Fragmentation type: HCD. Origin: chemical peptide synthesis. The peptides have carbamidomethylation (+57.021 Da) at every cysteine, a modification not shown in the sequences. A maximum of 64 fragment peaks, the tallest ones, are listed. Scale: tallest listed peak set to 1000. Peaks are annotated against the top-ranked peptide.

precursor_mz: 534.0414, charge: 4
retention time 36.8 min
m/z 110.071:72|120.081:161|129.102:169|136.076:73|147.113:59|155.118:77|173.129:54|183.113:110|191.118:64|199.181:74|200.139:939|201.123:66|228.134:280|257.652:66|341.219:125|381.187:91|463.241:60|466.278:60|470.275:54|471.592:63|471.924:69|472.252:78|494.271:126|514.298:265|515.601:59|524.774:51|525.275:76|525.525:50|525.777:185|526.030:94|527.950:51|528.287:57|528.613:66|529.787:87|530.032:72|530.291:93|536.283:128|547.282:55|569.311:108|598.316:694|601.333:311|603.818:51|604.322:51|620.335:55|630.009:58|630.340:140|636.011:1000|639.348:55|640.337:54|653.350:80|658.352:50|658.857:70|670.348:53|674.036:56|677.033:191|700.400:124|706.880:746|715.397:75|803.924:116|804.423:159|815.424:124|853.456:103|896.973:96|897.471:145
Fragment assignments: 110.07 H immonium, 120.08 F immonium, 173.13 internal LS-28, 183.11 internal LS-18, 200.14 a(2), 201.12 internal LS, 228.13 b(2), 257.65 y(4)^2, 341.22 b(3), 381.19 internal SVGH, 463.24 y(8)-18^2, 470.28 internal PPFK, 471.59 y(12)^3, 471.92 y(12)^3 iso1, 472.25 y(8)^2, 514.30 y(4), 529.79 parent-17^4, 569.31 y(15)^3, 598.32 y(16)^3, 601.33 y(5), 636.01 y(17)^3, 658.35 y(11)^2, 658.86 y(11)^2 iso1, 700.40 y(6), 706.88 y(12)^2, 803.92 y(14)^2, 804.42 y(14)^2 iso1, 815.42 y(7), 853.46 y(15)^2, 896.97 y(16)^2, 897.47 y(16)^2 iso1
Best hit: NLLSVGHPPFKQDVSPIER
Conf.: 0.99
Chemical formula: C96H153N27O28
Calculated mass: 2132.1378 Da
Mass error: -0.6 ppm
Bond coverage: 11 of 18
Observed mass: 2132.136 Da
Residues the ladder does not order: N1-L2, G6-H7, P9-K11, P16-R19